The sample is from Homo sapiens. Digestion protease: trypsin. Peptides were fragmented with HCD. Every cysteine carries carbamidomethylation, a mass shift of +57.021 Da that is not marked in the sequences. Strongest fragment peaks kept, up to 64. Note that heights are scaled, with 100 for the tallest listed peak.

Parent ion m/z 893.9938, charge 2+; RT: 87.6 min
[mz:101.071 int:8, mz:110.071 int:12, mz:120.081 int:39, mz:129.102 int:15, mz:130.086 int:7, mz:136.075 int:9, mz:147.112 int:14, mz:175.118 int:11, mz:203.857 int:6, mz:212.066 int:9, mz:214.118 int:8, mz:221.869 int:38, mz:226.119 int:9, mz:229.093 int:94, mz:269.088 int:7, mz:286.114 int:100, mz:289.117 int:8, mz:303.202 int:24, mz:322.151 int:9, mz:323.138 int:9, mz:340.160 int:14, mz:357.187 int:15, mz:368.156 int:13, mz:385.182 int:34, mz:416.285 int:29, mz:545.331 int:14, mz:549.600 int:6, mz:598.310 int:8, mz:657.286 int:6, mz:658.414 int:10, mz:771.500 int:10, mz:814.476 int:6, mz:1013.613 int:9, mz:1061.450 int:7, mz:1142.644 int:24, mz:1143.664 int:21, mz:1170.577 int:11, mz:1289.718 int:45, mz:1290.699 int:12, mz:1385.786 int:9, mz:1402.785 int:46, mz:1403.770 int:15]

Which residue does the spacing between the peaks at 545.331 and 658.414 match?
A gap of 113.083 fits leucine or isoleucine (L/I), residue mass 113.084.

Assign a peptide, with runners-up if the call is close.
1. NNGVLFENQLLQ(deam)IGVK	0.90

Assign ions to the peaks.
| m/z | ion |
|---|---|
| 286.114 | b3 |
| 229.093 | b2 |
| 1402.785 | y12 |
| 1289.718 | y11 |
| 120.081 | imm(F) |
| 385.182 | b4 |
| 416.285 | y4 |
| 303.202 | y3 |
| 1142.644 | y10 |
| 357.187 | a4 |
| 129.102 | y1-H2O |
| 545.331 | y5 |
| 147.112 | y1 |
| 368.156 | b4-NH3 |
| 658.414 | y6 |
| 771.500 | y7 |
| 1013.613 | y9 |
| 212.066 | b2-NH3 |
| 1385.786 | y12-NH3 |
| 101.071 | imm(Q) |
| 130.086 | y1-NH3 |
| 269.088 | b3-NH3 |

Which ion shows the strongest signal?
mz=286.114; ion=b3; description=the first 3 residues (NNG), charge 1+